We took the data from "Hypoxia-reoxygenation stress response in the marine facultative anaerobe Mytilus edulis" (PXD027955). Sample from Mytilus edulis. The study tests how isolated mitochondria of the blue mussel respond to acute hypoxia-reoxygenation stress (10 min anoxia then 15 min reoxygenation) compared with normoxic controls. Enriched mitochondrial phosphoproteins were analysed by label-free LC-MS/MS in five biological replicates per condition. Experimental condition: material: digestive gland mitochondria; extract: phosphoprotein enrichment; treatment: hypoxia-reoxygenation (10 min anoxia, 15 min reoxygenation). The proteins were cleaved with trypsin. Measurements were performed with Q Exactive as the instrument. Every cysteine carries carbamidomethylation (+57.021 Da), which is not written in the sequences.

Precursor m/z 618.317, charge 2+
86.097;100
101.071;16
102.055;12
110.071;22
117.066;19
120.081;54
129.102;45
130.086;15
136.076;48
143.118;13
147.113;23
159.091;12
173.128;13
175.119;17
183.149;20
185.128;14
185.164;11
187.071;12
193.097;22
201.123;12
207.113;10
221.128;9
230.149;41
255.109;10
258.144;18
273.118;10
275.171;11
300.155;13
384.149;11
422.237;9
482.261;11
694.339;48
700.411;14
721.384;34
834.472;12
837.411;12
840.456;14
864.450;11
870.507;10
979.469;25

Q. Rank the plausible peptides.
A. EGSQLGELFQK
Confidence in the match: 0.99

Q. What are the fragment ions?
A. imm L/I at 86.097; imm Q at 101.071; a1 at 102.055; imm F at 120.081; y1-H2O at 129.102; y1-NH3 at 130.086; y1 at 147.113; b2 at 187.071; int GSQ-H2O at 255.109; y2-NH3 at 258.144; int GSQ at 273.118; y2 at 275.171; int LGE at 300.155; b4-H2O at 384.149; y3 at 422.237; y6 at 721.384; y7 at 834.472

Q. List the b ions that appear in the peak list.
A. b2.

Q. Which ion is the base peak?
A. Identity of m/z 86.097: imm L/I - the immonium ion of leucine or isoleucine.